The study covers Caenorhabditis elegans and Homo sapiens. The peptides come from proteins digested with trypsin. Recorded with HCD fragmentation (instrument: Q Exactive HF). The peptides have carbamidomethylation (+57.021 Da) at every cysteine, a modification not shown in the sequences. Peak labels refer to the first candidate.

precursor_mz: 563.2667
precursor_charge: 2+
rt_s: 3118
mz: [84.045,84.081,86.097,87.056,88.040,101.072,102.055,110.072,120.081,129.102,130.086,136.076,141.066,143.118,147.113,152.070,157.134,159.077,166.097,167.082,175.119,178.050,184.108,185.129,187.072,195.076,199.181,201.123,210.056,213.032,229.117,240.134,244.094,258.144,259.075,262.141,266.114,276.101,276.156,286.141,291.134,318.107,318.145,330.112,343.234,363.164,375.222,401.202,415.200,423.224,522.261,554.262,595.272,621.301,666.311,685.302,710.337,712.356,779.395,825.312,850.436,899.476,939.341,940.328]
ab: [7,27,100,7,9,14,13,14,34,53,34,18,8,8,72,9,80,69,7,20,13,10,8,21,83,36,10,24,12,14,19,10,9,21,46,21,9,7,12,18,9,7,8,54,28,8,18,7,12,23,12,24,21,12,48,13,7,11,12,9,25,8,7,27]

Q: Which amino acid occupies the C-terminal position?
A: That is lysine (K).

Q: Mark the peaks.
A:
84.045,imm. E-H2O
84.081,imm. K-NH3
86.097,imm. L/I
88.040,imm. D
101.072,a1
102.055,imm. E
120.081,imm. F
129.102,y1-H2O
130.086,y1-NH3
147.113,y1
244.094,int AGD
258.144,y2-H2O
259.075,b2-NH3
276.101,b2
276.156,y2
330.112,b3-NH3
423.224,y3
554.262,prec-H2O 2+
595.272,y5
666.311,y6
685.302,b7-H2O
779.395,y7
850.436,y8

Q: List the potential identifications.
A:
  QM[+15.9949]AIAGDFEK [99%]

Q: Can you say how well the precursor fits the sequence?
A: Taking 563.2659 as the calculated m/z, the error equals +1.5 ppm.

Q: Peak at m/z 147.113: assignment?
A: m/z 147.113 corresponds to y1, i.e. the last residue (K), charge 1+.